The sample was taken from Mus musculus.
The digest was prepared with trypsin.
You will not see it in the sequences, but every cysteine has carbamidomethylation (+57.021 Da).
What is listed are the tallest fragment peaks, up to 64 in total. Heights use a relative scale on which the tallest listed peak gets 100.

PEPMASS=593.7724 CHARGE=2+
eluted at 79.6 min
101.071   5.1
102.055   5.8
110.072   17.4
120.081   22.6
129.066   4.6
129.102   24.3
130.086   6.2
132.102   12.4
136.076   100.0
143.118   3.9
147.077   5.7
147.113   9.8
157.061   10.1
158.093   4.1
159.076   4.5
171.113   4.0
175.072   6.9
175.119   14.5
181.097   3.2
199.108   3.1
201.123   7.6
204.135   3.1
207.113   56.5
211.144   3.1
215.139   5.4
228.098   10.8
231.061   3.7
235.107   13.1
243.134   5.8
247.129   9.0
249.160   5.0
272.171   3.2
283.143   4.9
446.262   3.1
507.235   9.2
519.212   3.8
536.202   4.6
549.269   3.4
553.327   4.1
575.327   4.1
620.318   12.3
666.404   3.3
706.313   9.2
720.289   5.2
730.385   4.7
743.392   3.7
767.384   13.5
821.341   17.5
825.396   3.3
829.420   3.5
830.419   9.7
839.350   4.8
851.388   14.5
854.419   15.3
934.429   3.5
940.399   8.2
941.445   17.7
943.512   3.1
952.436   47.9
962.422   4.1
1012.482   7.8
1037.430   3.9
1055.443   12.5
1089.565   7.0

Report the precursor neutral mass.
(m/z − 1.00728) × 2 = 1185.530 Da.

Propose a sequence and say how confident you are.
AYTGREFDDL
Conf.: 0.99

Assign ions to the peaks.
{"y1 +L": 132.10, "y2 +D": 247.13, "y7": 851.39, "y8 +T": 952.44, "b2 +AY": 235.11, "b7": 825.40, "b9 +DD": 1055.44, "y8-H2O": 934.43, "b9-H2O": 1037.43, "a2": 207.11, "internal TG": 159.08, "internal DD": 231.06, "imm. E": 102.06, "imm. F": 120.08, "imm. Y": 136.08}

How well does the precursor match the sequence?
Error 0.0 ppm vs. calculated m/z 593.7724.

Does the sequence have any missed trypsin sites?
1, on the C-terminal side of R5.

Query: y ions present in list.
y1, y2, y7 and y8.

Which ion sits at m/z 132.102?
At m/z 132.102 the ion is y1, which denotes the last residue (L), charge 1+.